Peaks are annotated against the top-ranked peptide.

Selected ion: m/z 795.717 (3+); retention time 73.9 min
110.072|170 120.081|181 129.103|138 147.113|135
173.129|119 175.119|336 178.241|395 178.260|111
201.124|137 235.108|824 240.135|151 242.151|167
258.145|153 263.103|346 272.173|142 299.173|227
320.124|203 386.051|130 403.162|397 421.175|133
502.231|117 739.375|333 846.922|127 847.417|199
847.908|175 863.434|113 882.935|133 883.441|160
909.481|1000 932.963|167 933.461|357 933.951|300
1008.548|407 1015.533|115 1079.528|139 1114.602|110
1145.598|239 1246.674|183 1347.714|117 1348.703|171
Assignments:
- y(1) +R, 175.119
- y(6), 739.375
- y(8) +GI, 909.481
- y(9) +V, 1008.548
- y(10) +H, 1145.598
- y(11) +T, 1246.674
- y(12) +T, 1347.714
- y(16)^2, 847.417
- y(17)^2 +A, 882.935
- y(18)^2 +T, 933.461
- b(2) +DF, 263.103
- b(3) +G, 320.124
- b(4) +T, 421.175
- b(4)-H2O, 403.162
- b(5)-H2O, 502.231
- a(2), 235.108
- int(TV-CO), 173.129
- int(TV), 201.124
- int(GTV-H2O), 240.135
- int(GTV), 258.145
- H immonium, 110.072
- F immonium, 120.081
- y(17)^2 iso1, 883.441
Best match: DFGTVTAGSSN[Deamidated]TTHVGISYNSLR
Estimated probability: 85%
Could also be: other - 15%
Mods: deamidation on N11
Calculated mass: 2384.1244 Da
Share of listed intensity explained: 69%
Cleavages seen: 13 of 22
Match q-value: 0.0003
Measured neutral mass: 2384.129 Da
Residues the ladder does not order: D1-F2, G8-N11, G16-I17, S18-L22

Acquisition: Sampled organism(s): Moorella thermoacetica ATCC 39073. Experimental condition: strain: ATCC 39073. Digestion was done with trypsin. Note that the data were acquired on Orbitrap Fusion Lumos with HCD fragmentation.